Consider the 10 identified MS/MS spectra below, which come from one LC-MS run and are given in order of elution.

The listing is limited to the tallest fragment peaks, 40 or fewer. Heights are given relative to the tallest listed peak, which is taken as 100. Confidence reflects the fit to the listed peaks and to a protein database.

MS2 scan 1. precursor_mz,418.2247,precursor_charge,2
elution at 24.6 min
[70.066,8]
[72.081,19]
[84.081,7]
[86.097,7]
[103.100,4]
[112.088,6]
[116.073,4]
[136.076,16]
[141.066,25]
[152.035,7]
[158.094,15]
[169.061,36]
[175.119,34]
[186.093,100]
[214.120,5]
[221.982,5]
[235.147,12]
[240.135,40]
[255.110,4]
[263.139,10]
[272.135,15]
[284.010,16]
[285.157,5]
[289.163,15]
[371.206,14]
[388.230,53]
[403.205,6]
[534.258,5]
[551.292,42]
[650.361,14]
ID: ANVYVNR
Probability correct: 99%
Source protein: Septation ring formation regulator EzrA (ezrA, Q04L94)
Location: 424-430
Neutral mass: 834.435 Da
Order not shown by the fragments: A1-N2
Interpreted peaks:
y1	175.119
y2	289.163
y3	388.230
y4	551.292
y5	650.361
b3	285.157
y2-NH3	272.135
y3-NH3	371.206
b2-NH3	169.061
a2	158.094
NV internal	214.120
VY internal	263.139
imm V	72.081
imm R-NH3	112.088
imm Y	136.076

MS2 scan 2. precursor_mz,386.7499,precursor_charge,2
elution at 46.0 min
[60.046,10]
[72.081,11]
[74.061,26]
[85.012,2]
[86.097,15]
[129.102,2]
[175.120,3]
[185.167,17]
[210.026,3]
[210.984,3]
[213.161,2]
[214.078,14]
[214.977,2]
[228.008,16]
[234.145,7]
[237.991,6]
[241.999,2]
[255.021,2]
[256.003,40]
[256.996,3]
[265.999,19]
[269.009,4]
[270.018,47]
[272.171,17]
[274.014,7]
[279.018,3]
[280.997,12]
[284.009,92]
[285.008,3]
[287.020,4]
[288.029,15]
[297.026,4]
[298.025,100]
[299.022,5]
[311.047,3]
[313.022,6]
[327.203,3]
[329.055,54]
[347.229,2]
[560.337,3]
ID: VIVNISK
Probability correct: 90%
Source protein: Maltodextrin phosphorylase (malP, P29849)
Location: 725-731
Neutral mass: 771.485 Da
Order not shown by the fragments: V1-I2, V3-N4, S6-K7
Interpreted peaks:
y2	234.145
y3	347.229
y5	560.337
b2	213.161
y1-H2O	129.102
a2	185.167
imm S	60.046
imm V	72.081
imm L/I	86.097

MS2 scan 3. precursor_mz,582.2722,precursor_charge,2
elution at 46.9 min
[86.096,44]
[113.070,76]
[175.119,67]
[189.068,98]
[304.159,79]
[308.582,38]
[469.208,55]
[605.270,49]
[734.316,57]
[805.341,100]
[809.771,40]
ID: GMVAAEVSDER
Probability correct: 90%
Source protein: Galactose-6-phosphate isomerase subunit LacA (lacA, Q04KC1)
Location: 77-87
Neutral mass: 1162.530 Da
Order not shown by the fragments: G1-M2, V3-D9
Interpreted peaks:
y1	175.119
y2	304.159
b2	189.068

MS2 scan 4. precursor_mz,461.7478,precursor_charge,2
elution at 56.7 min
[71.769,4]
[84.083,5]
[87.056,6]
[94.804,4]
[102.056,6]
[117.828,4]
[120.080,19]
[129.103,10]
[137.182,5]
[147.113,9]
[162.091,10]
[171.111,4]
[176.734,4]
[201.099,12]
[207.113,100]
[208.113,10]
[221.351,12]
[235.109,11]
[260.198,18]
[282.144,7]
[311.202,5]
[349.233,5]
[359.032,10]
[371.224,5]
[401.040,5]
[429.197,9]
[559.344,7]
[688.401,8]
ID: SFEVAEIK
Probability correct: 98%
Source protein: Aspartate carbamoyltransferase catalytic subunit (pyrB, Q04K46)
Location: 60-67
Neutral mass: 921.481 Da
Order not shown by the fragments: S1-F2, V4-E6
Interpreted peaks:
y1	147.113
y2	260.198
y5	559.344
y6	688.401
b2	235.109
y1-H2O	129.103
y3-H2O	371.224
a2	207.113
EVAE internal	429.197
imm K-NH3	84.083
imm E	102.056
imm F	120.080
a2 isotope	208.113

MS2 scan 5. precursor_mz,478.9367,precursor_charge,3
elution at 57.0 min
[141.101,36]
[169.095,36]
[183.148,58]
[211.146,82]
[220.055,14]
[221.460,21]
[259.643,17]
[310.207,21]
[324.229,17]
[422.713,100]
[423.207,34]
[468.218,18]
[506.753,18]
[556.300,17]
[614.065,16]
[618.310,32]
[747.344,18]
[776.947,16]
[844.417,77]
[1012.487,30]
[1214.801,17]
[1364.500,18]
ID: LPLVPAPEEDAKR
Probability correct: 90%
Source protein: 4-hydroxy-tetrahydrodipicolinate synthase (dapA, Q04KR9)
Location: 274-286
Neutral mass: 1433.788 Da
Order not shown by the fragments: L1-P2, P5-A6, P7-E8, E9-R13
Interpreted peaks:
y5	618.310
y7	844.417
y7(2+)	422.713
y9	1012.487
y9(2+)	506.753
y10(2+)	556.300
b2	211.146
b3	324.229
a2	183.148

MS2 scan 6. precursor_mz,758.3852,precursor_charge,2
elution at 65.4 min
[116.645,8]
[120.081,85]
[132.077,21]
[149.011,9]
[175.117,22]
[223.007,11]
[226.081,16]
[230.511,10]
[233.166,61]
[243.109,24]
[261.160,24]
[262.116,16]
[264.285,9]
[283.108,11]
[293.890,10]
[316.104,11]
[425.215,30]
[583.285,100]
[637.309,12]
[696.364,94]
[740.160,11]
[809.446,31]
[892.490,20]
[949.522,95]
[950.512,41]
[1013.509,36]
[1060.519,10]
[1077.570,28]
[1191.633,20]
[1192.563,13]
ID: LFNQGM(+15.99)ILGTSYR
Probability correct: 99%
Source protein: Leucine--tRNA ligase (leuS, Q04MJ2)
Location: 564-576
Neutral mass: 1514.756 Da
Order not shown by the fragments: L1-F2, N3-Q4, G5-M6, G9-T10, S11-Y12
Interpreted peaks:
y1	175.117
y3	425.215
y5	583.285
y6	696.364
y7	809.446
y9	1013.509
b2	261.160
y8-CH4SO	892.490
y10-CH4SO	1077.570
a2	233.166
NQ internal	243.109
imm F	120.081

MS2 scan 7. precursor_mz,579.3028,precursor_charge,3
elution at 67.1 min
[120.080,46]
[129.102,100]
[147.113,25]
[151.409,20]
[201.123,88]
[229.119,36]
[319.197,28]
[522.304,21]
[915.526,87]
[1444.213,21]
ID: VEEMGFKPLTDAVTAK
Probability correct: 90%
Source protein: tRNA uridine 5-carboxymethylaminomethyl modification enzyme MnmG (mnmG, Q04MU9)
Location: 498-513
Neutral mass: 1734.887 Da
Order not shown by the fragments: V1-E2, E3-F6, P8-V13, T14-A15
Interpreted peaks:
y1	147.113
y3	319.197
y9	915.526
y10(2+)	522.304
b2	229.119
y1-H2O	129.102
a2	201.123
imm F	120.080

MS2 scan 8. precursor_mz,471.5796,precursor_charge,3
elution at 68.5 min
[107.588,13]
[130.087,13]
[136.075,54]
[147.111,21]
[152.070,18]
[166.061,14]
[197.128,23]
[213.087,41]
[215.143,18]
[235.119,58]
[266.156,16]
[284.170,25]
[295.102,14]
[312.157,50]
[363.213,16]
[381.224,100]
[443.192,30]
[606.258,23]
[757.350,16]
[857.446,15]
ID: IPDVMYVVDPHK
Probability correct: 90%
Source protein: Small ribosomal subunit protein uS2 (rpsB, Q04HW3)
Location: 157-168
Neutral mass: 1411.717 Da
Order not shown by the fragments: I1-M5, Y6-D9
Interpreted peaks:
y1	147.111
y2	284.170
y3	381.224
y7	857.446
y1-NH3	130.087
y3-H2O	363.213
PDV internal	312.157
PDVMY internal	606.258
imm Y	136.075

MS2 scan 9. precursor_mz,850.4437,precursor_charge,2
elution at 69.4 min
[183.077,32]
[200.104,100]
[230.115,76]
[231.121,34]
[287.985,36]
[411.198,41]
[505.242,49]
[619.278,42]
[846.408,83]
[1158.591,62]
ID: AQTQIAQIVQNGWDK
Probability correct: 90%
Source protein: Formate--tetrahydrofolate ligase (fhs, Q97QI2)
Location: 467-481
Neutral mass: 1698.873 Da
Order not shown by the fragments: A1-Q2, T3-I5, A6-I8, V9-Q10, G12-K15
Interpreted peaks:
y4	505.242
y5	619.278
y7	846.408
y10	1158.591
b2	200.104
b2-NH3	183.077
b4-H2O	411.198
QT internal	230.115

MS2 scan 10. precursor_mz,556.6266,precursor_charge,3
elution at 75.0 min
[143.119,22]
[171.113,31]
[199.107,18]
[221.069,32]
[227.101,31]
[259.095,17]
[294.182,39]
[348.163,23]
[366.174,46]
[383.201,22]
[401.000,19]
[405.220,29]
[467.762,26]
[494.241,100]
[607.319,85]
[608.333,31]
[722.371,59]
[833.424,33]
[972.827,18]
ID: DLHQIPEIGLEEFK
Probability correct: 90%
Source protein: N-acetyldiaminopimelate deacetylase (SPD_1922, Q04I78)
Location: 10-23
Neutral mass: 1666.858 Da
Order not shown by the fragments: D1-H3, P6-E7, G9-E12, F13-K14
Interpreted peaks:
y2	294.182
y6	722.371
b3	366.174
b4	494.241
b5	607.319
b7	833.424
y3-H2O	405.220
b3-H2O	348.163
IG-CO internal	143.119
IG internal	171.113
PE-CO internal	199.107
PE internal	227.101
EE internal	259.095

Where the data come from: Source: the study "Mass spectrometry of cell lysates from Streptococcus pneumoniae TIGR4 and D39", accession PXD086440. Species in the dataset: Streptococcus pneumoniae TIGR4 and Streptococcus pneumoniae D39. Proteolysis was carried out with trypsin. The instrument used was Q Exactive HF.